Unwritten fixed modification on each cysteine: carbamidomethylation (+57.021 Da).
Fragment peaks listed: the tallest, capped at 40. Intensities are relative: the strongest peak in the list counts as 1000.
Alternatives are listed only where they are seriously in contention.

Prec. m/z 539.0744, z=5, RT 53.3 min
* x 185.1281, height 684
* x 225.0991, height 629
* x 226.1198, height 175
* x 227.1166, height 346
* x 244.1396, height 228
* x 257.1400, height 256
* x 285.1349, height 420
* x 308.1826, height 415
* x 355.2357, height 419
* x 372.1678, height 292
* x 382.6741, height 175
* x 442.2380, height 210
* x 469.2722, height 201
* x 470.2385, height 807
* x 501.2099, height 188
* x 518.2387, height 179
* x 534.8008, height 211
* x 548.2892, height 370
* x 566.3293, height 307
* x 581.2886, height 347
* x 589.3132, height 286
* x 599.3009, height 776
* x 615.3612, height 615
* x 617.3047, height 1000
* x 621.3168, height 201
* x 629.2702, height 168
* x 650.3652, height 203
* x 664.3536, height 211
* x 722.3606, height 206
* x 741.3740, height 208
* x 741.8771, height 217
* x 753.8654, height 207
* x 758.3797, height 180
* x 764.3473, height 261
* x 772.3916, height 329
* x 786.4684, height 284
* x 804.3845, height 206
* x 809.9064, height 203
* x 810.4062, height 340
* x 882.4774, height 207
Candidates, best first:
- SRPEFM(ox)LPVHFYGKVEHTNTGTK (probable)
Modifications: oxidation on M6
Molecular formula: C121H183N33O35S
Precursor mass error: +3.0 ppm
Matched intensity: 41%
Protein match: Glycogen phosphorylase, liver form (PYGL, P06737)
Location: 193-215
Stretches of unproven order: S1-R2, P3-E4, L7-V9, F11-E16, T18-K23
Labelled peaks:
621.32: y6
758.38: y7 +H
741.37: y13++
809.91: y14++ +H
244.14: b2 +SR
470.24: b4 +PE
617.30: b5 +F
764.35: b6 +M(ox)
382.67: b6++
227.12: b2-NH3
599.30: b5-H2O
442.24: a4
589.31: a5
741.88: y13++ M+1
810.41: y14++ M+1
Probable second peptide in the scan: SHFEQWGTLTDCVVM(ox)RDPNTKR (5+), giving b2 225.10, b3 372.17, b4 501.21, y5 615.36, b5 629.27

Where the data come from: Origin (species): Homo sapiens. Proteins were proteolysed with trypsin. The peptide ions were fragmented by HCD.